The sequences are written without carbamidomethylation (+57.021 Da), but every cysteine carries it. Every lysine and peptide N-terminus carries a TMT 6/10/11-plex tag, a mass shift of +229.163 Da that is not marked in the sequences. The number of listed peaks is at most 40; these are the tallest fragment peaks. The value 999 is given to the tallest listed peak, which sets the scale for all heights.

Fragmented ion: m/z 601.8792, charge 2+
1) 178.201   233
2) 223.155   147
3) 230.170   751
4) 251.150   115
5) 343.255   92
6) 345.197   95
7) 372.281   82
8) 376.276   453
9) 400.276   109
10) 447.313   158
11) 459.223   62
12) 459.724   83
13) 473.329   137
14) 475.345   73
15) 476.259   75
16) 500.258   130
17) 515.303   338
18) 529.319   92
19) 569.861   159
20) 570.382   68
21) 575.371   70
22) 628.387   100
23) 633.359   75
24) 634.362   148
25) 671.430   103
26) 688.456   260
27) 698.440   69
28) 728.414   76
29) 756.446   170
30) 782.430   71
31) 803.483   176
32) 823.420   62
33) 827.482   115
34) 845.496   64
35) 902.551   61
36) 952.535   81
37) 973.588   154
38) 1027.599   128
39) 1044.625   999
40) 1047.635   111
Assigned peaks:
* 376.276 = y1
* 475.345 = y2
* 902.551 = y6
* 529.319 = b3
* 728.414 = b5
* 827.482 = b6
* 230.170 = whole tag
Leading candidate: ALDAQVK 20% / DLAAQVK 15%

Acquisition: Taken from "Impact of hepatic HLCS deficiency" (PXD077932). Derived from Mus musculus. Conditions of this sample: run type: fraction series; material: liver; genotype: Hlcs floxed; time: 24 h fasted; tmt mix: eGFP-injected control and iCre-injected Hlcs liver knockout; fraction: 4. Enzyme: trypsin. Precursors were fragmented using HCD; instrument: Orbitrap Fusion Lumos.